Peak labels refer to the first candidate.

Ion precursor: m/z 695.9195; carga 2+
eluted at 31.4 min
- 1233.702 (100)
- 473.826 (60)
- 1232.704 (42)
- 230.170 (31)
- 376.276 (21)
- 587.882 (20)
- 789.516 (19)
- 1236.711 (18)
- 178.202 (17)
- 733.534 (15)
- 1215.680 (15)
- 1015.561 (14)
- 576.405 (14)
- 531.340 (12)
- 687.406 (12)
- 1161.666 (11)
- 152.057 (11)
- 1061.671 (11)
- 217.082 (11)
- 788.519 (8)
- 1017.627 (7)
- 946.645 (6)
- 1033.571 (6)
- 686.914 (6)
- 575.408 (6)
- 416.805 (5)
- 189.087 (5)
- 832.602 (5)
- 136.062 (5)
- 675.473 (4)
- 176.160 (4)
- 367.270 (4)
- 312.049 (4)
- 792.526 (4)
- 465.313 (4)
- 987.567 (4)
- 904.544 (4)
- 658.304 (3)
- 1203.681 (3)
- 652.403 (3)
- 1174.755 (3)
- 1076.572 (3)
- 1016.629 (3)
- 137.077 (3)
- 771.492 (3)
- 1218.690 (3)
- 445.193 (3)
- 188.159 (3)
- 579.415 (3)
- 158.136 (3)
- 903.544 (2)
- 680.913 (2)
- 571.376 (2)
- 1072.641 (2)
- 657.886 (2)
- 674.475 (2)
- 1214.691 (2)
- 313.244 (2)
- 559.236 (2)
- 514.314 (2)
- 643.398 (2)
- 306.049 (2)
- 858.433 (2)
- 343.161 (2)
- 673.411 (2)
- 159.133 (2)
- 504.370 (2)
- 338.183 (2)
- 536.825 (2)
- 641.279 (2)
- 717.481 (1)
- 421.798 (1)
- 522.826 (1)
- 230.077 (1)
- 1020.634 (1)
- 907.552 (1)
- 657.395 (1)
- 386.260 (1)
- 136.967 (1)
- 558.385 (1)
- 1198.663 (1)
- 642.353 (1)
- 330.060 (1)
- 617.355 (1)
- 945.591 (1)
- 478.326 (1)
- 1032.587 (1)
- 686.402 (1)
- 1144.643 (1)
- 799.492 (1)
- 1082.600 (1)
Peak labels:
mz,ion
376.28,y(1) +K[+229.1629]
733.53,y(2) +K[+229.1629]
832.60,y(3) +V
946.65,y(4) +N
473.83,y(4) 2+
1061.67,y(5) +D
531.34,y(5) 2+
1174.76,y(6) +I
587.88,y(6) 2+
652.40,y(7) 2+ +E
217.08,b(2) +SE
445.19,b(4) +ID
559.24,b(5) +N
658.30,b(6) +V
1015.56,b(7) +K[+229.1629]
465.31,y(4)-NH3 2+
522.83,y(5)-NH3 2+
643.40,y(7)-H2O 2+
641.28,b(6)-NH3
189.09,a(2)
987.57,a(7)
686.91,precursor-H2O 2+
687.41,precursor-NH3 2+
343.16,internal IDN
571.38,internal NVK[+229.1629]
686.40,internal DNVK[+229.1629]
230.17,cleaved tag
Top candidate: SEIDNVK[+229.1629]K[+229.1629], 99%
Mods: a TMT 6/10/11-plex tag on K7 and a TMT 6/10/11-plex tag on K8 | Chemical formula: C55[13C]8H109N13[15N]2O19 | Theoretical neutral mass: 1389.8233 Da | Mass error: +0.8 ppm | Bonds covered: 7 of 7 | Precursor neutral mass: 1389.824 Da | Stretches of unproven order: none

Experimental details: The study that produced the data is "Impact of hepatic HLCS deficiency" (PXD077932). Sampled organism(s): Mus musculus. Experimental condition: run type: fraction series; material: liver; genotype: Hlcs floxed; time: 24 h fasted; tmt mix: eGFP-injected control and iCre-injected Hlcs liver knockout; fraction: 18. Enzymatic digestion was performed using trypsin. The fragmentation method was HCD, and the measurements were made on Orbitrap Fusion Lumos.